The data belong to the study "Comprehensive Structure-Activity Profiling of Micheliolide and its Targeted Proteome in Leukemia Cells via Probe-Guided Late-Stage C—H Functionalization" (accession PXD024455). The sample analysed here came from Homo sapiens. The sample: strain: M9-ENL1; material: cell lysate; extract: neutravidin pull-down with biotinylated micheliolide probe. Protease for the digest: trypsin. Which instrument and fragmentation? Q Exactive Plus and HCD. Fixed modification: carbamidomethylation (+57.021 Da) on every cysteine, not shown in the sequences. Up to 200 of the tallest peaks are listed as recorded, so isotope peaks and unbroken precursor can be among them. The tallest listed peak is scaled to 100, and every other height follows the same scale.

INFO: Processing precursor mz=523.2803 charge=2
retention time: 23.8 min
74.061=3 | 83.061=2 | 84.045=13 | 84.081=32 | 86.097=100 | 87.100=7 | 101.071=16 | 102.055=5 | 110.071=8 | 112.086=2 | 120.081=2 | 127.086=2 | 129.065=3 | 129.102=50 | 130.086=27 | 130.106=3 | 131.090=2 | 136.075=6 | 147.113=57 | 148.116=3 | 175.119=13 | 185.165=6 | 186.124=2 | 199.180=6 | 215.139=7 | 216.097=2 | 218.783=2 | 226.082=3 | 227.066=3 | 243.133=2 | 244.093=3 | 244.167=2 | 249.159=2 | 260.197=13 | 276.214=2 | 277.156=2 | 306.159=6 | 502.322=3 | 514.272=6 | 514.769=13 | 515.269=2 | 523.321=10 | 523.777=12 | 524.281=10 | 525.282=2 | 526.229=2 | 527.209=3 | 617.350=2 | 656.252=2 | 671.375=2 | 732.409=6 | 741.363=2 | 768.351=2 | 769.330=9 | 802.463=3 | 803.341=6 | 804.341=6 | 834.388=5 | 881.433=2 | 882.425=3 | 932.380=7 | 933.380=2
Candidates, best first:
1. QDGKDEIIK | 0.99
PTMs: none; Calculated monoisotopic mass: 1044.5451 Da; Error: +0.9 ppm; Bonds covered: 5 of 8; Taxon: Homo sapiens; Observed mass: 1044.546 Da; Order taken from the database: Q1-D2, G3-K4, E6-I7
Fragment ions: 84.045 (imm E-H2O), 84.081 (imm K-NH3), 86.097 (imm L/I), 87.100 (imm L/I+i), 101.071 (a1), 102.055 (imm E), 129.102 (y1-H2O), 130.086 (y1-NH3), 130.106 (y1-H2O+i), 131.090 (y1-NH3+i), 147.113 (y1), 148.116 (y1+i), 186.124 (int(GK)), 215.139 (int(EI-CO)), 216.097 (a2), 226.082 (b2-H2O), 227.066 (b2-NH3), 243.133 (int(EI)), 244.093 (b2), 260.197 (y2), 502.322 (y4), 514.272 (parent-H2O(2+)), 514.769 (parent-NH3(2+)), 515.269 (parent-NH3(2+)+i), 526.229 (b5-H2O), 527.209 (b5-NH3), 617.350 (y5), 656.252 (b6-NH3), 768.351 (b7-H2O), 769.330 (b7-NH3), 802.463 (y7), 881.433 (b8-H2O), 882.425 (b8-NH3)